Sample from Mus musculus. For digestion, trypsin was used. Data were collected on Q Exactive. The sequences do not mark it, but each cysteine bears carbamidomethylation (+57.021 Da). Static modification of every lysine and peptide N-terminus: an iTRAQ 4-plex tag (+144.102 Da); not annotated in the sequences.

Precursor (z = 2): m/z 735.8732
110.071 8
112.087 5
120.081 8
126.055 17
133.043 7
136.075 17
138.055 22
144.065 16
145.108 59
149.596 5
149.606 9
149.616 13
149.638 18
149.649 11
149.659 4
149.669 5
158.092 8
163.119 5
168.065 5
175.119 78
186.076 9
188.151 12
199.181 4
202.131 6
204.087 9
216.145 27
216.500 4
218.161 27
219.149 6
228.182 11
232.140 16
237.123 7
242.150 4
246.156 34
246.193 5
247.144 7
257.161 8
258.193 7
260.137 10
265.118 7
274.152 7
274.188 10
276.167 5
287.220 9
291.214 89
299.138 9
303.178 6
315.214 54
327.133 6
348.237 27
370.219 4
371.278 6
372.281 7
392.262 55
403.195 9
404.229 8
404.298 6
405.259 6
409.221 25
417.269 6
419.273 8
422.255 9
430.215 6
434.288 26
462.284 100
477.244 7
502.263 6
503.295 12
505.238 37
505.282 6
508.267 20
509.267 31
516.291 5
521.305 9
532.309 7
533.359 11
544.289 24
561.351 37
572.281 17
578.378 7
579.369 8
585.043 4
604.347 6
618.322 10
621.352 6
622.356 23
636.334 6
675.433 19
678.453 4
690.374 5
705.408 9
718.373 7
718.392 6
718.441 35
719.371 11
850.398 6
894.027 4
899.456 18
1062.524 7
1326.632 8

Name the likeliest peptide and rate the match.
TYYYNTETK - 99%

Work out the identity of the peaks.
291.214 → y1
145.108 → whole tag
392.262 → y2
246.156 → b1
218.161 → a1
409.221 → b2
544.289 → a3
622.356 → y4
899.456 → y6
572.281 → b3
136.075 → imm Y
503.295 → y3-H2O
719.371 → y5-NH3
274.188 → y1-NH3
521.305 → y3
1062.524 → y7
604.347 → y4-H2O
718.392 → y5-H2O

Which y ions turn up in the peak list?
y1, y2, y3, y4, y6 and y7.

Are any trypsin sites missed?
Zero missed sites.

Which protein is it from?
Pre-mRNA-processing factor 40 homolog A (Prpf40a, Q9R1C7), residues 156 to 164.

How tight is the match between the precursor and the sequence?
The calculated value is m/z 735.8714, and the resulting error is +2.5 ppm.